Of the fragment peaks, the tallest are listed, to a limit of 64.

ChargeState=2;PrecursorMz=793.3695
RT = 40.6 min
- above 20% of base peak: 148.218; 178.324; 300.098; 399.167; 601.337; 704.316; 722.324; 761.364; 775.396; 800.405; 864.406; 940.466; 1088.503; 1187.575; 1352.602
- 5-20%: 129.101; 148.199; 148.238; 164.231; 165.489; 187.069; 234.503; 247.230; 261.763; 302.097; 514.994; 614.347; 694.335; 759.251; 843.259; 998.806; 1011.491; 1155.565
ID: C(nem)AVVSHPADTM(ox)VSK
Certainty: good
PTMs: N-ethylmaleimide on C1 and oxidation on M11; Molecular formula: C66H108N18O23S2; Peptide ends: one end was not made by the enzyme; Order not shown by the fragments: C1-A2, S5-H6, P7-V12, S13-K14
What each peak is: 129.101 is y1-H2O+, 300.098 is b2+, 399.167 is b3+, 704.316 is b6-H2O+, 722.324 is b6+, 761.364 is p-CH4SO++, 800.405 is y8-CH4SO+, 864.406 is y8+, 1088.503 is y10+, 1187.575 is y11+, 1352.602 is b12+

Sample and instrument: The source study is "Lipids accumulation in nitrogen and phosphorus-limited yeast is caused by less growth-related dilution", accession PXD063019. The study's record names Yarrowia lipolytica and Rhodotorula toruloides. Sample conditions: strain: IFO0880; material: cells; method: label-free data-dependent acquisition, Orbitrap Fusion Lumos. The proteins were cleaved with trypsin. Note that fragmentation was by HCD.